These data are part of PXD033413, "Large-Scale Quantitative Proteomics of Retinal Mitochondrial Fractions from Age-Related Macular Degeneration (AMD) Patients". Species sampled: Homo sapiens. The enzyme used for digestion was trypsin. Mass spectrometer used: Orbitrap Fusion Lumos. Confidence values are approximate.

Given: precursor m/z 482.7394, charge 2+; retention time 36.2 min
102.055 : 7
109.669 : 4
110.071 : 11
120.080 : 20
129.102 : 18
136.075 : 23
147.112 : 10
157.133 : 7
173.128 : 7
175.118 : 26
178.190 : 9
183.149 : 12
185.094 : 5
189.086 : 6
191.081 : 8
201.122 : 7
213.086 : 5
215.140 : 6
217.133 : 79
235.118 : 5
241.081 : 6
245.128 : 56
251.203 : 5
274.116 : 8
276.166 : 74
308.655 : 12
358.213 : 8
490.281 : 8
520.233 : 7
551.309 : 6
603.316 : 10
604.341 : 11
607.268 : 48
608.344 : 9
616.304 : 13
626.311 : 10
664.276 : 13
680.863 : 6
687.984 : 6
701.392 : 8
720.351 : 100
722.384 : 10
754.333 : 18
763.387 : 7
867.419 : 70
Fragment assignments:
- 175.12: y1 +R
- 276.17: y2 +T
- 520.23: y4 +ED
- 607.27: y5 +S
- 720.35: y6 +L
- 867.42: y7 +F
- 245.13: b2 +PF
- 358.21: b3 +L
- 217.13: a2
- 173.13: internal-LS-CO
- 201.12: internal-LS
- 102.06: immonium E
- 120.08: immonium F
Best match: PFLSEDTR [99%]
Modified residues: none
Monoisotopic mass: 963.4662 Da
Mass error: -2.0 ppm
Matched intensity: 63%
Backbone bonds with an ion: 6 of 7
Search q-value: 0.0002
Order not shown by the fragments: E5-D6